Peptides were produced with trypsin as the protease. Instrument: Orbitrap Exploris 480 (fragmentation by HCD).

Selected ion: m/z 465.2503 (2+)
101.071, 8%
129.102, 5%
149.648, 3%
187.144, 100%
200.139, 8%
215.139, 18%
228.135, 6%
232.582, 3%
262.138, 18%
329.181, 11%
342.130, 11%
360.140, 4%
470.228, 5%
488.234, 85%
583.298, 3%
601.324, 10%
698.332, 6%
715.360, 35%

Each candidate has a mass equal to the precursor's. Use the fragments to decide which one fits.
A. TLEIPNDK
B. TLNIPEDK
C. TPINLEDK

B; TLNIPEDK. b and y ion matches: 3 for A, 6 for B and 1 for C.

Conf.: almost certain
Labelled peaks: 187.144 -> a2, 488.234 -> y4, 715.360 -> y6, 262.138 -> y2, 215.139 -> b2, 342.130 -> internal PED, 329.181 -> b3, 601.324 -> y5, 200.139 -> internal LN-CO, 228.135 -> internal LN, 698.332 -> y6-NH3, 470.228 -> y4-H2O, 129.102 -> y1-H2O